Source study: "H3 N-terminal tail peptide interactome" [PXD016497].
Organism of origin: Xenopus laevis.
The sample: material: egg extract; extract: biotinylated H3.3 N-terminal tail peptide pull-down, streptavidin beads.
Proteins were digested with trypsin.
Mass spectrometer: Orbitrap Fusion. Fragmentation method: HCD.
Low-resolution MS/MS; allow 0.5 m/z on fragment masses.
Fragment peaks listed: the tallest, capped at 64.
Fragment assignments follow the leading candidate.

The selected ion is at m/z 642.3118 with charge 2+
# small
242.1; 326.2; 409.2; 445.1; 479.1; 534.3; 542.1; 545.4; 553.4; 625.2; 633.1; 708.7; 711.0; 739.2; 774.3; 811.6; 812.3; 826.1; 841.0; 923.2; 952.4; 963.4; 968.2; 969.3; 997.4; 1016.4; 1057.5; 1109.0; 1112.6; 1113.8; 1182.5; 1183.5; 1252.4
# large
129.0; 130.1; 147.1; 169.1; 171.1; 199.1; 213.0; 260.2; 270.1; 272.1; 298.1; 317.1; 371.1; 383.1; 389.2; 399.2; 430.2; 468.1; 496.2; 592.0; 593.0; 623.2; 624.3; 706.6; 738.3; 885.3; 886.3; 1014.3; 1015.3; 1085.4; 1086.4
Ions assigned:
147.1,y_1+
260.2,y_2+
389.2,y_3+
623.2,y_5+
738.3,y_6+
885.3,y_7+
1014.3,y_8+
1085.4,y_9+
1182.5,y_10+
592.0,y_10++
199.1,b_2+
270.1,b_3+
399.2,b_4+
129.0,y_1-H2O+
997.4,y_8-NH3+
171.1,a_2+
242.1,a_3+ or y_2-H2O+
371.1,a_4+ or y_3-H2O+
534.3,y_4-H2O+ or y_9-H2O++
633.1,parent-H2O++
739.2,y_6+ iso1
886.3,y_7+ iso1
1015.3,y_8+ iso1
1086.4,y_9+ iso1
1183.5,y_10+ iso1
Match: TPAEFDAYELK
Reliability: confident, 99%
Mods: none
Calculated monoisotopic mass: 1282.6081 Da
Explained intensity: 56%
Cleavages seen: 9 of 10
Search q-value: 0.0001